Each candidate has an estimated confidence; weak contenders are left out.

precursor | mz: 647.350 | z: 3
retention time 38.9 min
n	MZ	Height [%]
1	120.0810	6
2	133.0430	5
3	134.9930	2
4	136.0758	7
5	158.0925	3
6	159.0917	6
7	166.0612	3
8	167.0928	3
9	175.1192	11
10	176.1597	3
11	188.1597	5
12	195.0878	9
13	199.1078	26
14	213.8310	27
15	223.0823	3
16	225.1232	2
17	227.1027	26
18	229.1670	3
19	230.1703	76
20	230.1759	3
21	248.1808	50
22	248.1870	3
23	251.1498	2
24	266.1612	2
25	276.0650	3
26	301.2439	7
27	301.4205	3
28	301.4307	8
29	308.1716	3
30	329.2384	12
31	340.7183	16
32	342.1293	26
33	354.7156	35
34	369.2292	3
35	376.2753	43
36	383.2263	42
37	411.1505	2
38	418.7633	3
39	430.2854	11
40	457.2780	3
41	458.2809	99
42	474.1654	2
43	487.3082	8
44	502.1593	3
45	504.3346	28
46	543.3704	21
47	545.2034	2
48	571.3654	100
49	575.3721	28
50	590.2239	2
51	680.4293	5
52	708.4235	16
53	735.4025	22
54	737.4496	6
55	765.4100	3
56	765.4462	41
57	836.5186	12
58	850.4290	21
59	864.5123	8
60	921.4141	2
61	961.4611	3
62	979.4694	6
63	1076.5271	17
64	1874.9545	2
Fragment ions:
imm C(cam) 133.0430
int. HG-CO 167.0928
int. HG 195.0878
int. PE-CO 199.1078
int. PE 227.1027
whole tag 230.1703
int. IH 251.1498
int. DC[+57.0215] 276.0650
a1 301.2439
int. IHG 308.1716
b1 329.2384
int. PED 342.1293
b4^2 354.7156
y1 376.2753
b5^2 383.2263
a2 430.2854
b2 458.2809
y2-NH3 487.3082
int. PEDC[+57.0215] 502.1593
y2 504.3346
a3 543.3704
b3 571.3654
y3 575.3721
a4 680.4293
b4 708.4235
y4 735.4025
a5 737.4496
b5 765.4462
a6 836.5186
y5 850.4290
b6 864.5123
y6-H2O 961.4611
y6 979.4694
y7 1076.5271
Best match: [+229.1629]-VEIHGVPEDC[+57.0215]AQK[+229.1629] - 99%
Mods: a TMT 6/10/11-plex tag on the N-terminus, carbamidomethylation on C10 and a TMT 6/10/11-plex tag on K13; Molecular formula: C78[13C]8H140N20[15N]2O26S; Intensity explained: 80%; Measured neutral mass: 1939.028 Da; Order not shown by the fragments: none

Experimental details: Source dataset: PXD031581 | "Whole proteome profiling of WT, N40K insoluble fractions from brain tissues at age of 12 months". The sample under study is from Mus musculus. Sample details: run type: fraction series; material: hippocampus; time: 12 months of age; extract: RIPA-insoluble fraction (8 M urea, 2% SDS); tmt mix: wild type and N40K transgenic; fraction: 33. Proteins were digested with trypsin. Peptides were fragmented with HCD and the spectra were recorded on Q Exactive HF.